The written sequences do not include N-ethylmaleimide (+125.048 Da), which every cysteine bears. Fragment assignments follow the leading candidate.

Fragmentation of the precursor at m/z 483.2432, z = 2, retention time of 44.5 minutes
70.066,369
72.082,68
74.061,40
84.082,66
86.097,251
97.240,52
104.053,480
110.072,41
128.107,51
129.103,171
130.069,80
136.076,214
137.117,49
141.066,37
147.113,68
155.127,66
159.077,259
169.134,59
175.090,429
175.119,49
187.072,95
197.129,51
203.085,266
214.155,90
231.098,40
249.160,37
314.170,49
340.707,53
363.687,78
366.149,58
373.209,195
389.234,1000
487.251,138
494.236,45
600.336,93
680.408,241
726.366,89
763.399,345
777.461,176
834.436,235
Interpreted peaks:
70.066  P immonium
84.082  K-NH3 immonium
86.097  L/I immonium
104.053  M immonium
129.103  y1-H2O
136.076  Y immonium
147.113  y1
175.090  a2
203.085  b2
366.149  b3
373.209  y3
487.251  y4
600.336  y5
763.399  y6
834.436  y7
Proposed sequence: MAYINPEK - almost certain, 99%
Theoretical neutral mass: 964.4688 Da
Error: +3.1 ppm
Bonds covered: 6 of 7
From protein: Stress-induced-phosphoprotein 1 (Stip1, Q9VPN5)
Species: Drosophila melanogaster
Stretches of unproven order: P6-E7

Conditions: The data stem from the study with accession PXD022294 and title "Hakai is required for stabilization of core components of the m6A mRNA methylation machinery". This sample is of Drosophila melanogaster origin. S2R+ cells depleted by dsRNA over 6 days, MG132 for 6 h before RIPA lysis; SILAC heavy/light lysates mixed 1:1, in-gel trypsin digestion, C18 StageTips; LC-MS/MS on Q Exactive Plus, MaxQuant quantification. Recorded for this sample: strain: S2R+; material: cells; silac mix: Hakai knockdown (heavy) vs lacZ control knockdown (light), forward. Digestion protease: trypsin. Mass spectrometer Q Exactive Plus, fragmentation HCD.